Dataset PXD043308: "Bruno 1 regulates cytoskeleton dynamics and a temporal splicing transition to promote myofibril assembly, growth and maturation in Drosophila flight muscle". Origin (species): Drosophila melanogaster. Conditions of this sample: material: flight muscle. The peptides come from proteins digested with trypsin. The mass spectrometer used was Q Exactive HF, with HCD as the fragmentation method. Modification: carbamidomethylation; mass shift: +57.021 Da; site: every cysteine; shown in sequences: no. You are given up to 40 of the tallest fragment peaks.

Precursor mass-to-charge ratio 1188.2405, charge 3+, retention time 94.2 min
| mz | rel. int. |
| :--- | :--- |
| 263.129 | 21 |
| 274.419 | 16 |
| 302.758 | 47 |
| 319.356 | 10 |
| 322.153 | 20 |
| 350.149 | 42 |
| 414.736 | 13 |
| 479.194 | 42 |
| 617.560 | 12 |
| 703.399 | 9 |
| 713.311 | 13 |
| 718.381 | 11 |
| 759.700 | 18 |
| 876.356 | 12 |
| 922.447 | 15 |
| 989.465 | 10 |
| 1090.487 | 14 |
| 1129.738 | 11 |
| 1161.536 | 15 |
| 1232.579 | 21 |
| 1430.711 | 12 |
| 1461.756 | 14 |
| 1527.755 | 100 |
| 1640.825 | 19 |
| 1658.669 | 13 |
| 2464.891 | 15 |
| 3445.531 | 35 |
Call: YWEYVYEDSM(+15.99)DLIAKLPVVAATIYCNTYR, probability 0.90
Formula: C164H240N36O49S2
Calculated monoisotopic mass: 3561.6836 Da
Assigned peaks:
| m/z | ion |
|---|---|
| 713.311 | y5 |
| 876.356 | y6 |
| 989.465 | y7 |
| 1090.487 | y8 |
| 1161.536 | y9 |
| 1232.579 | y10 |
| 1430.711 | y12 |
| 1527.755 | y13 |
| 1640.825 | y14 |
| 350.149 | b2 |
| 479.194 | b3 |
| 322.153 | a2 |